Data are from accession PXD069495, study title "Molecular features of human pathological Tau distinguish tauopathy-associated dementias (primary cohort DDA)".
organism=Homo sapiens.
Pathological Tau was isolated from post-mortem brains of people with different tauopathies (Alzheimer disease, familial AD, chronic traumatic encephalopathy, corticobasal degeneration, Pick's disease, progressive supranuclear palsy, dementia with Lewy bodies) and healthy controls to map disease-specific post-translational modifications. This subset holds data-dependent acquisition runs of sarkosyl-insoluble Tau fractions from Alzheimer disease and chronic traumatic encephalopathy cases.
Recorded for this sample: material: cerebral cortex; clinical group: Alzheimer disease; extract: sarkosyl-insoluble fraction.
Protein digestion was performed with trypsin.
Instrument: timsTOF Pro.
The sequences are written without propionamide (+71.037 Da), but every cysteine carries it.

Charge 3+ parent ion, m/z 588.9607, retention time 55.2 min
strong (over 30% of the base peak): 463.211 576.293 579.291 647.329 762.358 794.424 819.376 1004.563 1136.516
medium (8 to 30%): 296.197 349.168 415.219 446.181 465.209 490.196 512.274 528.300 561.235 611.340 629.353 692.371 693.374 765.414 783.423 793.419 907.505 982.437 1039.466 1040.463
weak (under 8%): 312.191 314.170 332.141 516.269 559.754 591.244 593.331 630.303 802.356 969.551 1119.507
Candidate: LTVVDTPGYGDAINCR
Match probability: 99%
Alternative assignments: none
Elemental formula: C75H121N21O26S | Calculated mass: 1763.8512 Da | Matched intensity: 69% | From protein: Septin-2 (SEPTIN2, Q15019) | Residues: 97-112 | Organism: Homo sapiens
Fragment assignments: {"349.168": "y2", "463.211": "y3", "576.293": "y4", "647.329": "y5", "762.358": "y6", "819.376": "y7", "982.437": "y8", "1039.466": "y9", "1136.516": "y10", "528.300": "b5", "629.353": "b6", "783.423": "b8", "332.141": "y2-17", "446.181": "y3-17", "630.303": "y5-17", "802.356": "y7-17", "1119.507": "y10-17", "559.754": "y10-18(2+)", "296.197": "b3-18", "611.340": "b6-18", "765.414": "b8-18", "314.170": "int VVD", "415.219": "int TVVD", "490.196": "int PGYGD", "561.235": "int PGYGDA", "1040.463": "y9 iso1"}